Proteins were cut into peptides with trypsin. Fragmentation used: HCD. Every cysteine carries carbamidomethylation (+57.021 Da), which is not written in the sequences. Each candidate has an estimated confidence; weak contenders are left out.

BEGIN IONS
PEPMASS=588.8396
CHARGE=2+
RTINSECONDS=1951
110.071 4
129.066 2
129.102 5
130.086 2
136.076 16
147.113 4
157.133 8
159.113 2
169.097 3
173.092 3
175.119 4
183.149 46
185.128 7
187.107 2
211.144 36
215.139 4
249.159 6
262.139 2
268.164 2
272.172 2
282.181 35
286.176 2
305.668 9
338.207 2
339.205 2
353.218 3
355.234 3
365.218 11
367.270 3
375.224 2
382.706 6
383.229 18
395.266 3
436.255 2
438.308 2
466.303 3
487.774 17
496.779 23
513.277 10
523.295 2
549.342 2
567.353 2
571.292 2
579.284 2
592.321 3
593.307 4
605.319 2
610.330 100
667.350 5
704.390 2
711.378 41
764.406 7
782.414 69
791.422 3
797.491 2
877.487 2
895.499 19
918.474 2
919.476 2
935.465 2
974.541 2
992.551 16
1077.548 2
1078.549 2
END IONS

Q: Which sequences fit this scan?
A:
- LAPLATPPGSPR (prob. 99%)

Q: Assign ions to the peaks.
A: 610.330 -> y6 | 782.414 -> y8 | 183.149 -> PL-CO internal | 711.378 -> y7 | 211.144 -> PL internal | 282.181 -> b3 | 496.779 -> y10^2 | 895.499 -> y9 | 383.229 -> PLAT internal | 487.774 -> y10-H2O^2 | 992.551 -> y10 | 513.277 -> y5 | 305.668 -> y6^2 | 157.133 -> a2 | 185.128 -> b2 | 764.406 -> y8-H2O | 382.706 -> y8-H2O^2 | 593.307 -> y6-NH3 | 175.119 -> y1 | 395.266 -> b4 | 353.218 -> APLA internal | 169.097 -> AP internal | 466.303 -> b5 | 173.092 -> AT internal | 367.270 -> a4 | 592.321 -> y6-H2O | 272.172 -> y2 | 438.308 -> a5 | 549.342 -> b6-H2O | 523.295 -> y11-H2O^2 | 567.353 -> b6 | 877.487 -> y9-H2O | 286.176 -> LAT internal | 974.541 -> y10-H2O | 268.164 -> LAT-H2O internal